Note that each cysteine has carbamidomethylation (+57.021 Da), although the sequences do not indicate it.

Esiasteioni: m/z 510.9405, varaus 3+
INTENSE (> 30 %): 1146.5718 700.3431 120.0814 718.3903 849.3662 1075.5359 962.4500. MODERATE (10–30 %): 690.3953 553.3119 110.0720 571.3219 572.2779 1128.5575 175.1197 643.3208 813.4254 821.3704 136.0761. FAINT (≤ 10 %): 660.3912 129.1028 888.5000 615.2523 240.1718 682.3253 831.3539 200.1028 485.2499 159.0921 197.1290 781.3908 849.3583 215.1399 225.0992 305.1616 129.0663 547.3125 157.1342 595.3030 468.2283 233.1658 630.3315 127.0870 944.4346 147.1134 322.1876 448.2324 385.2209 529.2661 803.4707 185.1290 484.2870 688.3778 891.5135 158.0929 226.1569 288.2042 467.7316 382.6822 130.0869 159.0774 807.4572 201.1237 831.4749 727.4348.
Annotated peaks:
175.1197 → y1
322.1876 → y2
485.2499 → y3
572.2779 → y4
643.3208 → y5
700.3431 → y6
813.4254 → y7
385.2209 → b3
484.2870 → b4
571.3219 → b5
718.3903 → b6
831.4749 → b7
888.5000 → b8
158.0929 → y1-NH3
305.1616 → y2-NH3
468.2283 → y3-NH3
682.3253 → y6-H2O
553.3119 → b5-H2O
690.3953 → a6
129.0663 → int GA
159.0774 → int AS
120.0814 → immonium F
136.0761 → immonium Y
Sequence: RDIVSFLGASYFR
Reliability: confident
Other contenders: none in contention
Chemical formula: C71H107N19O19
Monoisotopic mass: 1529.7991 Da
Mass error: +0.4 ppm
Intensity explained: 48%
Bonds covered: 10 of 12
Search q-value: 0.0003
Source protein: Glucans biosynthesis protein D (mdoD, A0A330GHN1)
Position in protein: 172-184
Residues whose order the peaks leave open: R1-I3

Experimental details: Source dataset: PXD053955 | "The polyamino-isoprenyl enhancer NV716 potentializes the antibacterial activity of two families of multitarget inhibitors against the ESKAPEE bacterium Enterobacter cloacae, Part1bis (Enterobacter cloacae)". Sample source (organism): Enterobacter cloacae. Conditions of this sample: strain: ATCC 23355; material: cell lysate; extract: streptavidin enrichment of click-labelled proteins. Cleaved with trypsin. These spectra were measured on Q Exactive Plus. Charge deconvolution was applied to those fragments whose charge was readable.